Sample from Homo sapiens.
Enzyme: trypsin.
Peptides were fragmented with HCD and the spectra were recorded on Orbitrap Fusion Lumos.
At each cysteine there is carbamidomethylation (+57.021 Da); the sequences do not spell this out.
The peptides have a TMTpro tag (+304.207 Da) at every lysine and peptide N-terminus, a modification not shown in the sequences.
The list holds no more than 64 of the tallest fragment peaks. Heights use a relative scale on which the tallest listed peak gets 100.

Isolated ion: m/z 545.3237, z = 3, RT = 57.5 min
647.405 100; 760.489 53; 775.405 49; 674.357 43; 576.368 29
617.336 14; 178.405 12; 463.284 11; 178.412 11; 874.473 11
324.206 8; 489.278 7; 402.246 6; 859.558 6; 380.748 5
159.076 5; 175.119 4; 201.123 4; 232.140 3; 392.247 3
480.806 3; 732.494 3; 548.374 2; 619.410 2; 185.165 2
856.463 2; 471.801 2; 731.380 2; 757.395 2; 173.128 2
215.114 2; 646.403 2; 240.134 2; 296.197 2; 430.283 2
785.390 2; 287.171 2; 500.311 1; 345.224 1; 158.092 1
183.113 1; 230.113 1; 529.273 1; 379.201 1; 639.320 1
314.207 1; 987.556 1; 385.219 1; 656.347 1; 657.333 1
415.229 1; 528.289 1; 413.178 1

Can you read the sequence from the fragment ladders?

A precursor at m/z 545.3237 with charge 3+ means a neutral mass of 1632.949 Da.

Starting from water plus a proton (19.018), the y series reads from the C-terminus:
y1 175.119: +156.101 = R
y2 232.140: +57.021 = G
y3 345.224: +113.084 = L/I
y4 402.246: +57.022 = G
y5 489.278: +87.032 = S
y? 617.336: +128.058 = a gap that may be Q, or A + G (this step gives no order)
y? 674.357: +57.021 = G
y? 775.405: +101.048 = T
y? 874.473: +99.068 = V
y? 987.556: +113.083 = L/I
Beyond the last y ion, up to the whole peptide (MH+): 646.40 = a gap that may be R + W, after taking off the terminal +304.21 (this step gives no order)

The b-ion series, read from the N-terminus, with a start of 1.007 (one proton):
b1 392.247: +391.240 = S with the terminal +304.21
b2 463.284: +71.037 = A
b3 576.368: +113.084 = L/I
b4 647.405: +71.037 = A
b5 760.489: +113.084 = L/I
b6 859.558: +99.069 = V

Together the steps give SALALVTG<128.058>SGLGR, with each open stretch written as its mass. L stands for leucine or isoleucine, which have the same mass.

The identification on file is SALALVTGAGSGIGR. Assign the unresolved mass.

AG weighs 128.059, for the gap of 128.058.
Calculated mass 1632.948 Da; observed 1632.949 Da.

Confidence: 0.99
Assignments: y1 at 175.119; y2 at 232.140; y3 at 345.224; y4 at 402.246; y5 at 489.278; y7 at 617.336; y8 at 674.357; y9 at 775.405; y10 at 874.473; y11 at 987.556; b1 at 392.247; b2 at 463.284; b3 at 576.368; b4 at 647.405; b5 at 760.489; b6 at 859.558; y1-NH3 at 158.092; y2-NH3 at 215.114; y4-NH3 at 385.219; y6-H2O at 528.289; y6-NH3 at 529.273; y8-H2O at 656.347; y8-NH3 at 657.333; y9-H2O at 757.395; y9-H2O(2+) at 379.201; y10-H2O at 856.463; a3 at 548.374; a4 at 619.410; a5 at 732.494; internal TG at 159.076; internal VT-CO at 173.128; internal VT-H2O at 183.113; internal VT at 201.123; internal TGA at 230.113; internal LVT-H2O at 296.197; internal LVT at 314.207